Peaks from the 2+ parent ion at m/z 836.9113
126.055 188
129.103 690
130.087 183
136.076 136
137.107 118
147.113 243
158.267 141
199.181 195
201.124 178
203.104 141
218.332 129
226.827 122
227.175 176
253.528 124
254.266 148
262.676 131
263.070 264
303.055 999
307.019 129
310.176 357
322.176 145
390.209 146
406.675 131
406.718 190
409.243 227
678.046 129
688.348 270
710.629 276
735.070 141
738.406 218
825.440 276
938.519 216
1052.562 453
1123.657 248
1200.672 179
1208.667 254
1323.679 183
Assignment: TTM[Oxidation]DGVNLSTEVVYK 0.99
Chemical formula: C71H117N17O27S
Theoretical neutral mass: 1671.8026 Da
Precursor mass error: +3.3 ppm
Explained intensity: 42%
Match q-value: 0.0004
Species: Homo sapiens
Precursor neutral mass: 1671.808 Da
Assigned peaks:
129.103	y1-H2O+
130.087	y1-NH3+
136.076	immonium Y
147.113	y1+
203.104	b2+
310.176	y2+
409.243	y3+
738.406	y6+
825.440	y7+
938.519	y8+
1052.562	y9+
1208.667	y11+
1323.679	y12+

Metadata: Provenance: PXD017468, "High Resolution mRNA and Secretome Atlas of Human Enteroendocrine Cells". Biological source: Homo sapiens. The sample: material: organoid conditioned medium; treatment: forskolin; dose: 10 µM; time: 24 h secretion after 5 days differentiation; extract: 10 kDa filtrate, endogenous peptides. Proteolysis was carried out with trypsin. Instrument = Q Exactive HF; fragmentation = HCD.